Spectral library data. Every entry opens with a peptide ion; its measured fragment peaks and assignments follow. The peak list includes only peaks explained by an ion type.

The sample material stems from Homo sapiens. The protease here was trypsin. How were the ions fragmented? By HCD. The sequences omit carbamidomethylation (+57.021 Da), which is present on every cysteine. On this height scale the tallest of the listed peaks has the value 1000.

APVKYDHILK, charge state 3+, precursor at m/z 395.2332
110.072/34 <imm(H)>
129.103/622 <y1-H2O>
130.087/143 <y1-NH3>
136.076/23 <imm(Y)>
141.103/184 <a2>
147.113/259 <y1>
169.097/111 <b2>
169.134/364 <internal PV-CO>
197.129/188 <internal PV>
228.171/32 <internal VK>
242.187/26 <y2-H2O>
251.150/48 <internal HI>
255.674/93 <y4 2+>
260.198/149 <y2>
371.555/1000 <y9 3+>
373.283/71 <y3>
406.210/29 <b7 2+>
416.158/24 <internal YDH>
450.256/65 <y7-NH3 2+>
458.767/212 <y7 2+>
479.261/25 <internal DHIL>
508.302/206 <y8 2+>
510.341/90 <y4>
529.245/66 <internal YDHI>
544.251/33 <internal KYDH>
556.831/179 <y9 2+>
603.315/32 <internal PVKYD>
625.373/53 <y5>
740.378/31 <internal PVKYDH>
770.421/119 <y6-H2O>
788.433/338 <y6>
811.416/75 <b7>
916.527/189 <y7>
1015.596/24 <y8>
Reliability: almost certain